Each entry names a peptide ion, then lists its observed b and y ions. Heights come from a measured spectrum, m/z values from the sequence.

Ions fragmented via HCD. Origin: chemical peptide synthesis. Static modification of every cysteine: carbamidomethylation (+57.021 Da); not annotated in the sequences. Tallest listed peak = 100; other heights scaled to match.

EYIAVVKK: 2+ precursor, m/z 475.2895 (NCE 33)
544.382, 100.0 <y5>
657.466, 55.0 <y6>
275.208, 41.0 <y2>
473.345, 35.0 <y4>
374.276, 33.0 <y3>
293.113, 27.0 <b2>
147.113, 13.0 <y1>
329.237, 7.0 <y6++>
820.529, 5.0 <y7>
272.694, 4.0 <y5++>
406.197, 4.0 <b3>
410.768, 3.0 <y7++>
477.234, 2.0 <b4>

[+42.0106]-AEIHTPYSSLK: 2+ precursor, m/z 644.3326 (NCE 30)
694.377, 100.0 <y6>
795.425, 88.0 <y7>
932.484, 76.0 <y8>
594.288, 61.0 <b5>
243.098, 55.0 <b2>
466.745, 50.0 <y8++>
493.241, 50.0 <b4>
147.113, 39.0 <y1>
523.287, 22.0 <y9++>
260.197, 18.0 <y2>
356.182, 15.0 <b3>
434.261, 15.0 <y4>
587.809, 11.0 <y10++>
347.229, 10.0 <y3>
1045.568, 9.0 <y9>
1028.468, 8.0 <b9>
597.324, 7.0 <y5>
854.404, 6.0 <b7>
1141.552, 4.0 <b10>
941.436, 3.0 <b8>

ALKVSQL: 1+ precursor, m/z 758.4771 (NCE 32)
412.292, 100.0 <b4>
313.223, 26.0 <b3>
574.356, 25.0 <y5>
499.324, 23.0 <b5>
627.382, 15.0 <b6>
185.128, 6.0 <b2>
347.193, 6.0 <y3>
260.160, 4.0 <y2>
446.261, 3.0 <y4>
687.440, 1.0 <y6>

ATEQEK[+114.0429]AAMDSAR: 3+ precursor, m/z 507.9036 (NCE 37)
721.330, 100.0 <y7>
650.293, 99.0 <y6>
448.215, 81.0 <y4>
579.255, 81.0 <y5>
333.188, 75.0 <y3>
175.119, 28.0 <y1>
173.092, 22.0 <b2>
963.468, 14.0 <y8>
1092.510, 11.0 <y9>
246.156, 7.0 <y2>
430.193, 6.0 <b4>
559.236, 6.0 <b5>
482.237, 4.0 <y8++>
801.374, 3.0 <b6>
302.135, 2.0 <b3>

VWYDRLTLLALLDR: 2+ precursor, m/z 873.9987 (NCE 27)
592.380, 100.0 <y10++>
175.119, 70.0 <y1>
1572.878, 40.0 <b13>
286.155, 11.0 <b2>
1027.651, 11.0 <y9>
587.351, 8.0 <y5>
914.567, 8.0 <y8>
1160.646, 7.0 <b9>
1231.683, 7.0 <b10>
1344.767, 7.0 <b11>
516.314, 6.0 <y4>
616.345, 6.0 <b10++>
813.519, 6.0 <y7>
700.435, 5.0 <y6>
731.425, 5.0 <y12++>
649.893, 4.0 <y11++>
672.887, 4.0 <b11++>
1047.562, 4.0 <b8>
290.146, 3.0 <y2>
403.230, 3.0 <y3>
720.346, 3.0 <b5>

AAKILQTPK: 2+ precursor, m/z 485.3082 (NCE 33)
699.440, 100.0 <y6>
586.356, 74.0 <y5>
244.166, 63.0 <y2>
414.271, 46.0 <y7++>
147.113, 40.0 <y1>
384.261, 29.0 <b4>
827.535, 22.0 <y7>
345.213, 21.0 <y3>
473.272, 16.0 <y4>
449.790, 15.0 <y8++>
143.081, 13.0 <b2>
271.176, 13.0 <b3>
497.345, 5.0 <b5>
726.451, 5.0 <b7>

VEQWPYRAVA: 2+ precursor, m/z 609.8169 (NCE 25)
676.378, 100.0 <y6>
357.177, 46.0 <b3>
862.457, 42.0 <y7>
229.118, 17.0 <b2>
515.759, 16.0 <b8++>
990.516, 16.0 <y8>
1030.510, 15.0 <b8>
565.293, 12.0 <b9++>
495.761, 11.0 <y8++>
543.256, 11.0 <b4>
189.123, 6.0 <y2>
338.692, 4.0 <y6++>
579.325, 4.0 <y5>
959.473, 4.0 <b7>
416.262, 3.0 <y4>

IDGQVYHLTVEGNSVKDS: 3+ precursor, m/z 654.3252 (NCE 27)
924.442, 100.0 <y17++>
866.929, 88.0 <y16++>
229.118, 60.0 <b2>
349.172, 36.0 <y3>
706.337, 28.0 <y7>
835.379, 23.0 <y8>
724.854, 15.0 <y13++>
774.389, 15.0 <y14++>
643.323, 14.0 <y12++>
1035.495, 12.0 <y10>
934.448, 11.0 <y9>
535.272, 10.0 <y5>
628.320, 10.0 <b11++>
414.198, 8.0 <b4>
448.240, 8.0 <y4>
649.315, 8.0 <y6>
813.389, 8.0 <b7>
1027.521, 8.0 <b9>
286.140, 7.0 <b3>
514.264, 7.0 <b9++>
221.077, 6.0 <y2>
1148.579, 6.0 <y11>
513.267, 5.0 <b5>
1285.638, 5.0 <y12>
407.198, 4.0 <b7++>
838.418, 4.0 <y15++>
106.050, 3.0 <y1>
418.193, 3.0 <y8++>
463.740, 3.0 <b8++>
563.798, 3.0 <b10++>
757.368, 3.0 <b14++>
928.463, 3.0 <b17++>
467.727, 2.0 <y9++>
656.830, 2.0 <b12++>
926.473, 2.0 <b8>
1126.589, 2.0 <b10>
1255.632, 2.0 <b11>
1448.702, 2.0 <y13>
713.852, 1.0 <b13++>

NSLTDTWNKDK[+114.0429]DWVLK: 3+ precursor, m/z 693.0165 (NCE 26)
881.942, 100.0 <y13++>
938.484, 65.0 <y14++>
831.418, 29.0 <y12++>
202.082, 18.0 <b2>
982.000, 16.0 <y15++>
315.166, 15.0 <b3>
773.904, 14.0 <y11++>
723.380, 8.0 <y10++>
260.197, 7.0 <y2>
545.345, 6.0 <y4>
147.113, 5.0 <y1>
630.341, 4.0 <y9++>
416.214, 3.0 <b4>
573.319, 3.0 <y8++>
660.372, 3.0 <y5>
902.509, 3.0 <y6>
1017.536, 3.0 <y7>
359.265, 1.0 <y3>
531.241, 1.0 <b5>
1259.674, 1.0 <y9>

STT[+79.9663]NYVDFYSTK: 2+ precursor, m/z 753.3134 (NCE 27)
859.420, 100.0 <y7>
760.351, 76.0 <y6>
1022.483, 49.0 <y8>
335.193, 29.0 <y3>
1136.526, 29.0 <y9>
645.324, 27.0 <y5>
189.087, 25.0 <b2>
498.256, 25.0 <y4>
647.207, 17.0 <b5>
147.113, 14.0 <y1>
248.160, 11.0 <y2>
1317.540, 9.0 <y10>
370.101, 7.0 <b3>

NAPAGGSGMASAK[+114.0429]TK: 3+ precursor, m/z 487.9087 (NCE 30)
638.819, 100.0 <y13++>
648.367, 62.0 <y5>
719.405, 53.0 <y6>
186.087, 31.0 <b2>
561.336, 31.0 <y4>
490.298, 29.0 <y3>
1108.542, 21.0 <y11>
612.274, 14.0 <b8>
907.467, 13.0 <y8>
248.160, 12.0 <y2>
1179.579, 11.0 <y12>
283.140, 9.0 <b3>
590.293, 9.0 <y12++>
674.338, 9.0 <y14++>
147.113, 8.0 <y1>
324.687, 8.0 <y5++>
360.206, 7.0 <y6++>
1051.520, 7.0 <y10>
554.774, 6.0 <y11++>
850.445, 6.0 <y7>
994.499, 6.0 <y9>
743.314, 5.0 <b9>

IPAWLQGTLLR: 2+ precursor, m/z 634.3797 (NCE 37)
800.499, 100.0 <y7>
687.415, 94.0 <y6>
1057.615, 83.0 <y9>
986.578, 81.0 <y8>
559.356, 57.0 <y5>
211.144, 30.0 <b2>
1154.668, 26.0 <y10>
175.119, 23.0 <y1>
468.261, 21.0 <b4>
282.181, 19.0 <b3>
577.838, 16.0 <y10++>
502.335, 7.0 <y4>
288.203, 6.0 <y2>
401.287, 4.0 <y3>
493.793, 2.0 <y8++>
400.753, 1.0 <y7++>

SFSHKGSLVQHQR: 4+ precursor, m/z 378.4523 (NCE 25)
426.234, 100.0 <y11+++>
475.257, 31.0 <y12+++>
526.802, 24.0 <y9++>
568.295, 20.0 <y4>
462.754, 19.0 <y8++>
397.223, 18.0 <y10+++>
440.236, 14.0 <y3>
357.858, 11.0 <b10+++>
303.178, 9.0 <y2>
334.185, 9.0 <y5++>
235.108, 8.0 <b2>
175.119, 7.0 <y1>
220.622, 6.0 <y3++>
667.363, 4.0 <y5>
422.719, 3.0 <b8++>
595.331, 3.0 <y10++>
351.537, 2.0 <y9+++>
434.243, 2.0 <y7++>
638.847, 2.0 <y11++>
924.501, 2.0 <y8>
322.661, 1.0 <b6++>
390.727, 1.0 <y6++>
536.283, 1.0 <b10++>

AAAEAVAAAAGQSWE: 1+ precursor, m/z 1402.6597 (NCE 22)
726.378, 100.0 <b9>
797.415, 87.0 <b10>
1069.527, 56.0 <b13>
655.341, 53.0 <b8>
982.495, 47.0 <b12>
748.326, 36.0 <y7>
584.304, 32.0 <b7>
854.437, 31.0 <b11>
890.400, 29.0 <y9>
819.363, 24.0 <y8>
513.267, 20.0 <b6>
677.289, 16.0 <y6>
1255.607, 12.0 <b14>
1060.506, 11.0 <y11>